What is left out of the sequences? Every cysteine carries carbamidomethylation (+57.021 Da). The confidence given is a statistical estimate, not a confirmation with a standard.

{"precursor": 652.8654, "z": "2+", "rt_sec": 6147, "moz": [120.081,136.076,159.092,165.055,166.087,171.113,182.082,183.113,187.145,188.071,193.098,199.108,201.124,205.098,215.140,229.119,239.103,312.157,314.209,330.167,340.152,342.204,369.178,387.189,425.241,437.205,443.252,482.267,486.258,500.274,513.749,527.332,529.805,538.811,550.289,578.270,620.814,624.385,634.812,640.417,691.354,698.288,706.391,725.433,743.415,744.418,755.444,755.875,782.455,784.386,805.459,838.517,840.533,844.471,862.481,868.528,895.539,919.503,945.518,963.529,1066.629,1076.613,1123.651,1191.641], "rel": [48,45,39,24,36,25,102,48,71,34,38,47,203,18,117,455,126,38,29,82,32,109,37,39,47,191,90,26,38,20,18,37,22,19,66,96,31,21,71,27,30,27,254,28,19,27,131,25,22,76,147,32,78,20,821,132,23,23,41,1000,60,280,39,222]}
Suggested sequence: IDITGVRLPTGY
Confidence: near certain, 99%
Close rivals: n/a
Monoisotopic mass: 1303.7136 Da
Intensity explained: 84%
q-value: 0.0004
Source protein: Vesicular integral-membrane protein VIP36 (LMAN2, Q12907)
Peptide ends: one end was not made by the enzyme
Order not fixed by the main ion series: none
Explained peaks: {"imm(Y)": 136.076, "int PT-CO": 171.113, "y1": 182.082, "int IT-CO": 187.145, "int PT": 199.108, "a2": 201.124, "int IT": 215.140, "b2": 229.119, "y2": 239.103, "int DIT-H2O": 312.157, "a3": 314.209, "int DIT": 330.167, "y3": 340.152, "b3": 342.204, "int DITG": 387.189, "b4-H2O": 425.241, "y4": 437.205, "b4": 443.252, "y9++": 482.267, "b5": 500.274, "y10-H2O++": 529.805, "y10++": 538.811, "y5": 550.289, "y6": 706.391, "b7": 755.444, "y7": 805.459, "a8": 840.533, "y8-H2O": 844.471, "y8": 862.481, "b8": 868.528, "y9-H2O": 945.518, "y9": 963.529, "b10": 1066.629, "y10": 1076.613, "b11": 1123.651, "y11": 1191.641}

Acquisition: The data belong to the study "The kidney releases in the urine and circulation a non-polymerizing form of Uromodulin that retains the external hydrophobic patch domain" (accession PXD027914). Sample: Homo sapiens. Experimental condition: method: Orbitrap Fusion Lumos, chymotrypsin digest, EThcD. Digest: chymotrypsin. Which fragmentation method? HCD.